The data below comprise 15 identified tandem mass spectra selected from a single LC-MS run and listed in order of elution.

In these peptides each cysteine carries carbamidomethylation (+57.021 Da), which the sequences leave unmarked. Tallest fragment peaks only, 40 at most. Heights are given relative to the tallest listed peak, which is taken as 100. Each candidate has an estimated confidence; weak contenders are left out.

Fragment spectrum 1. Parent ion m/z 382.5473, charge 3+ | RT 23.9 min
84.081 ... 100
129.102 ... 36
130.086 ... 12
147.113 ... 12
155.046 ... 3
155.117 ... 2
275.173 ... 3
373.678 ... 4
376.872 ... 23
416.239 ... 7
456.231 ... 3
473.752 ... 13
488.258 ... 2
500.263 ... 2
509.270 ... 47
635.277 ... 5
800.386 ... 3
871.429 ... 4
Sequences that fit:
  KADVTRAEGAK	very high
Mods: none
From protein: SPFH domain/Band 7 family protein (PP_4834, Q88DJ1)
Marked peaks:
84.08,K-17 immonium
129.10,y1-18
130.09,y1-17
147.11,y1
275.17,y3
376.87,prec-17^3
416.24,y8^2
456.23,b9-17^2
473.75,y9^2
500.26,b10^2
509.27,y10^2

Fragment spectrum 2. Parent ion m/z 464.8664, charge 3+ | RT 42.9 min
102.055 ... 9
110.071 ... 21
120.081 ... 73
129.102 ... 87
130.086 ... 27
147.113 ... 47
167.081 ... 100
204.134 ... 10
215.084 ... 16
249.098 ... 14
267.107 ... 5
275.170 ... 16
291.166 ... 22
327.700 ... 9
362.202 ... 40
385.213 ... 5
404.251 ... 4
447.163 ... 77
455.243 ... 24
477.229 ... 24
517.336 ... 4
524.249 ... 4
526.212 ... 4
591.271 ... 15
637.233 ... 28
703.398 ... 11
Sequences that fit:
  EMEHQFNDSGAK	high
Mods: none
From protein: Long-chain-fatty-acid--CoA ligase (fadD-I, Q88EB7)
Marked peaks:
102.06,a1
110.07,H immonium
120.08,F immonium
129.10,y1-18
130.09,y1-17
147.11,y1
249.10,EH-18 internal
267.11,EH internal
275.17,y3
362.20,y4
477.23,y5
591.27,y6
637.23,b5-18
Another precursor seems to contribute: GTDHLLSGK/2 at m/z 464.25, with y2 204.13, y3 291.17, y4 404.25, y5 517.34, b5 524.25

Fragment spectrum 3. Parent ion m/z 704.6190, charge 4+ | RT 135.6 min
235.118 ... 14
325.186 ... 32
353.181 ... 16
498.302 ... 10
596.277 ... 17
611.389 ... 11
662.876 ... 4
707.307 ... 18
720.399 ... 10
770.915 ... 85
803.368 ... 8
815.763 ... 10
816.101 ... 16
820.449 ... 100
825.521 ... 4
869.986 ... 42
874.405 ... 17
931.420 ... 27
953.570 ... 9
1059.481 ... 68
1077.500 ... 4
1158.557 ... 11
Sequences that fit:
  EAGLPHTDAGQVVTDNEKQTLLTHLK	high
Mods: none
From protein: Translation initiation factor IF-2 (infB, Q88DV7)
Marked peaks:
235.12,PH internal
353.18,b4-18
498.30,y4
611.39,y5
662.88,y11^2
720.40,y12^2
770.92,y13^2
803.37,b16^2
815.76,y22^3
816.10,y22^3 M+1
820.45,y14^2
825.52,y7
869.99,y15^2
874.41,b9-18
931.42,b10-18
953.57,y8
1059.48,b11-18
1077.50,b11
1158.56,b12-18

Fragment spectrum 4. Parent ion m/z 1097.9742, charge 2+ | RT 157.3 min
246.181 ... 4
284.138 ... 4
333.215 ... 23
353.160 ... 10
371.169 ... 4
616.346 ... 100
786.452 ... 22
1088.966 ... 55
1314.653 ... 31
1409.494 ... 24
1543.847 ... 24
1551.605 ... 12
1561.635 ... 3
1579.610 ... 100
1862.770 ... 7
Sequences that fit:
  ESCGWCTPCRDGLPWSVK	high
Mods: only the fixed ones
From protein: NADH-quinone oxidoreductase subunit F (nuoF, Q88FH3)
Marked peaks:
246.18,y2
284.14,PW internal
333.22,y3
353.16,PWS-18 internal
371.17,PWS internal
616.35,y5
786.45,y7
1088.97,prec-18^2
1314.65,y11
1409.49,b11
1551.61,a13
1579.61,b13
1862.77,b15

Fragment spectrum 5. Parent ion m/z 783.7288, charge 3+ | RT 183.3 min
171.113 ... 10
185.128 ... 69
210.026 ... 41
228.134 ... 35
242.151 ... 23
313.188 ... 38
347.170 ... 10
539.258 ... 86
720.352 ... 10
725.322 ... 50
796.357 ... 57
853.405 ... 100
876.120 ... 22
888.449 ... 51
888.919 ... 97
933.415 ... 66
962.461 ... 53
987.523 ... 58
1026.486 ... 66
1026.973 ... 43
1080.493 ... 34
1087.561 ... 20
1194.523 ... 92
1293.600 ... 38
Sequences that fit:
  ALIGAFAGQNLVNFHAADGSGYR	very high
Mods: none
From protein: Aminopeptidase N (pepN, Q88LB8)
Marked peaks:
171.11,IG internal
185.13,b2
228.13,NL internal
242.15,IGA internal
347.17,GAFA internal
539.26,y5
725.32,y7
796.36,y8
853.41,y16^2
888.92,y17^2
933.42,y9
962.46,y18^2
1026.49,y20^2
1080.49,y10
1194.52,y11
1293.60,y12

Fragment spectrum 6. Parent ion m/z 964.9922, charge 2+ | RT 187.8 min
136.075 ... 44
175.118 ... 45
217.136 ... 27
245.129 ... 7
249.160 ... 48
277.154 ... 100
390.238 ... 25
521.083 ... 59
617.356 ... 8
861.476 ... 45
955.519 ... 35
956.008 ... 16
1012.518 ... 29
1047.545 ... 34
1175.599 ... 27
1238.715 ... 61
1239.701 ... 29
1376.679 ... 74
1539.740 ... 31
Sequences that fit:
  IYLYGGSGAGEPFVETLR	high
Mods: none
From protein: Uncharacterized protein (PP_3441, Q88HB9)
Marked peaks:
136.08,Y immonium
175.12,y1
245.13,PF internal
249.16,a2
277.15,b2
390.24,b3
617.36,y5
861.48,y7
1047.55,y9
1175.60,y11
1376.68,y14
1539.74,y15

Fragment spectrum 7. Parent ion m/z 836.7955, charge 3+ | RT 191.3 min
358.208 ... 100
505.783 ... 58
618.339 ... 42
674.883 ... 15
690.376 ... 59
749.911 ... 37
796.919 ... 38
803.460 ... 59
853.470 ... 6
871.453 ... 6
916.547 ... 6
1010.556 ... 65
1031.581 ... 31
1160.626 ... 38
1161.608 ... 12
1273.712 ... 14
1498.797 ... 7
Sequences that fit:
  RALKLESPDPGALEDILASGQSLK	high
Mods: none
From protein: DNA helicase-related protein (PP_3691, Q88GN0)
Marked peaks:
505.78,b9^2
618.34,b12^2
674.88,b13^2
690.38,y7
749.91,y15^2
796.92,b15^2
803.46,y8
853.47,b16^2
916.55,y9
1010.56,b9
1031.58,y10
1160.63,y11
1273.71,y12
1498.80,y15

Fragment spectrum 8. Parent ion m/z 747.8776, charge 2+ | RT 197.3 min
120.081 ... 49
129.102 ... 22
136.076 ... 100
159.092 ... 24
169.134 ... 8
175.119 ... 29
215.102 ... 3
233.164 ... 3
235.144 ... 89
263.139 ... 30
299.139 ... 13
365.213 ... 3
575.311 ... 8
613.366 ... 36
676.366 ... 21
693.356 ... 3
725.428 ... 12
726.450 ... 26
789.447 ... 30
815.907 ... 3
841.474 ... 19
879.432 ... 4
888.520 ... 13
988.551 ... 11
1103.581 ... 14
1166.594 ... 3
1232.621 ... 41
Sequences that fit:
  YVEDFDLPELVR	very high
Mods: none
From protein: HTH-type transcriptional regulatory protein TyrR (phhR, Q88EH4)
Marked peaks:
120.08,F immonium
136.08,Y immonium
175.12,y1
235.14,a2
263.14,b2
613.37,y5
726.45,y6
841.47,y7
988.55,y8
1103.58,y9
1232.62,y10

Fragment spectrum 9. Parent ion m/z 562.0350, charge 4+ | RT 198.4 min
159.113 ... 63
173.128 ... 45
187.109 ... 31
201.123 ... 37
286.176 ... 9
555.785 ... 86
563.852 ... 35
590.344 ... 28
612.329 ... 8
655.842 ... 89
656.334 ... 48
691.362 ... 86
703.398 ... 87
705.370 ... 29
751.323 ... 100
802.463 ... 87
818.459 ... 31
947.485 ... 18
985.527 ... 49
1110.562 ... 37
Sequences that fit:
  EKGSSFDIASIYELDKVMGR	high
Mods: none
From protein: ornithine decarboxylase (speC, Q88PI6)
Marked peaks:
173.13,SI-28 internal
201.12,SI internal
555.79,y9^2
590.34,y5
612.33,y10^2
655.84,y11^2
691.36,y12^2
705.37,y6
751.32,b7
818.46,y7
1110.56,y9

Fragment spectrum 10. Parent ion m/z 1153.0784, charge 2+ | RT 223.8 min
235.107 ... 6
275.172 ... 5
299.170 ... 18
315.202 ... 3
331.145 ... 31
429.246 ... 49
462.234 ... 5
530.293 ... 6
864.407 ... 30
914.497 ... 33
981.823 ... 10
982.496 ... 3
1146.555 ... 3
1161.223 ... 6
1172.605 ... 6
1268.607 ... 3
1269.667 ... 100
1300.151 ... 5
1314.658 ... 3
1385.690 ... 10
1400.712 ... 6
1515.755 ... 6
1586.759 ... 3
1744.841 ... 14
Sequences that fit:
  VQAYVSAADMPPCDWLLIGAK	high
Mods: only the fixed ones
From protein: 2-dehydropantoate 2-reductase (PP_2325, Q88KG5)
Marked peaks:
235.11,AY internal
275.17,y3
299.17,b3
462.23,b4
864.41,y16-17^2
1172.61,y10
1269.67,y11
1400.71,y12
1515.76,y13
1586.76,y14
1744.84,y16

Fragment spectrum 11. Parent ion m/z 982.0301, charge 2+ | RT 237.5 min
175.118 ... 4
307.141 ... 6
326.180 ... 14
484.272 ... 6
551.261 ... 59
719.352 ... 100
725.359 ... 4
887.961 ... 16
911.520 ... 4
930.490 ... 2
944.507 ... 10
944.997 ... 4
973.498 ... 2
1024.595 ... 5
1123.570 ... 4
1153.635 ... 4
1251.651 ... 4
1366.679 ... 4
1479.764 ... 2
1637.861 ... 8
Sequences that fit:
  GLLEALDKAIELDQQHIG	very high
Mods: none
From protein: Enoyl-CoA hydratase/isomerase family protein (PP_1845, Q88LT2)
Marked peaks:
326.18,y3
484.27,b5
887.96,b16^2
911.52,b9
944.51,b17^2
945.00,y17-17^2
973.50,prec-17^2
1024.60,b10
1123.57,y10
1153.64,b11
1251.65,y11
1366.68,y12
1479.76,y13
1637.86,b15

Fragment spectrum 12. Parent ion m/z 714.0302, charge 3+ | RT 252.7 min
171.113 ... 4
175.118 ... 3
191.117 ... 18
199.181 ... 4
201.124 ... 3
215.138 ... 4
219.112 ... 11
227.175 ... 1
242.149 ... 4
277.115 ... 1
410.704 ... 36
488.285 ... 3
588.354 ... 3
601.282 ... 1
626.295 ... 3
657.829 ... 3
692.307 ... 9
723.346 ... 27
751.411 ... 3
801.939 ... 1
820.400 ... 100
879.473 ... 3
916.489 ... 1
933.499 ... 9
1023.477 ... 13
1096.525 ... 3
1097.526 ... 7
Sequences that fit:
  AFEGIFETAGLAIPPFSNMK	high
Mods: none
From protein: Uncharacterized protein (PP_2292, Q88KJ8)
Marked peaks:
171.11,GI internal
191.12,a2
219.11,b2
242.15,AGL internal
277.12,FE internal
410.70,y7^2
626.30,y5
723.35,y6
820.40,y7
1023.48,b10

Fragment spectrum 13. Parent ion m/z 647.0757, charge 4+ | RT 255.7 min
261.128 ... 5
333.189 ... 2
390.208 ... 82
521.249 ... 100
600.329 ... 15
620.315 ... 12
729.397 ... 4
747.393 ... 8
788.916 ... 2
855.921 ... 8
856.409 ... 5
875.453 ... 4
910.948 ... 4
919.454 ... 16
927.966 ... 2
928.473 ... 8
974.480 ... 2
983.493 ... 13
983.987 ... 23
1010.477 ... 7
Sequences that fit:
  KEITQFQTTLTHFFDQVMGASR	high
Mods: none
From protein: Adhesin (PP_0765, Q88PT3)
Marked peaks:
261.13,y5^2
333.19,y3
390.21,y4
521.25,y5
600.33,b5
620.32,y6
729.40,b6-18
747.39,b6
855.92,y15^2
875.45,b7
910.95,b15-17^2
919.45,b15^2
974.48,b16-18^2
983.49,b16^2
983.99,b16^2 M+1
1010.48,y9

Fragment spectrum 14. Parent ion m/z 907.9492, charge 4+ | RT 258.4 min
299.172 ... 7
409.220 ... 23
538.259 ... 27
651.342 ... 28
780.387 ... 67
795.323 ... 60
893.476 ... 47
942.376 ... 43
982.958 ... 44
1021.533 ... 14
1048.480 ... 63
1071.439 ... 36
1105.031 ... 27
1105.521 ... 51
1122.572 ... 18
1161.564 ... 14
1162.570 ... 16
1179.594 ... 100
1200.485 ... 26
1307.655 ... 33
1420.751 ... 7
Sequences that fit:
  IENPHLWDAAMKEEATQMILQGTQLEIEYAR	high
Mods: none
From protein: Ribonucleoside-diphosphate reductase subunit beta (nrdB, Q88NN0)
Marked peaks:
299.17,LQG internal
409.22,y3
538.26,y4
651.34,y5
780.39,y6
893.48,y7
982.96,b17^2
1021.53,y8
1048.48,b18^2
1105.03,b19^2
1122.57,y9
1161.56,b20^2
1162.57,y10-17
1179.59,y10
1307.66,y11
1420.75,y12

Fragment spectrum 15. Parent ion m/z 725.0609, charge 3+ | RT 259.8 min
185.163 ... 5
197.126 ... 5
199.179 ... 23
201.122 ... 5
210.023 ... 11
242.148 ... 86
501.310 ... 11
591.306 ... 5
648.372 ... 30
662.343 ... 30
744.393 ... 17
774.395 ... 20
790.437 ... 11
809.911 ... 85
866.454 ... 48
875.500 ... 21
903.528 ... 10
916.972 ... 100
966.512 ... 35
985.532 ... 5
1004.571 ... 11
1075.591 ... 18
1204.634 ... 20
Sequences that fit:
  GAIVTLADDIEATLKASEISR	very high
Mods: none
From protein: 30S ribosomal protein S1 (rpsA, Q88M03)
Marked peaks:
201.12,VT internal
242.15,b3
591.31,y5
662.34,y6
774.40,y14^2
790.44,y7
809.91,y15^2
866.45,y16^2
903.53,y8
916.97,y17^2
966.51,y18^2
1004.57,y9
1204.63,y11

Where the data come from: Origin (species): Pseudomonas putida KT2440. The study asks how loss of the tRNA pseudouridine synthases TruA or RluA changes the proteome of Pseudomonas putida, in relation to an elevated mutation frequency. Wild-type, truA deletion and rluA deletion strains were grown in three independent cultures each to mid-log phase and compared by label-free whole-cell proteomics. Protease for the digest: trypsin. For these measurements the instrument was LTQ Orbitrap XL.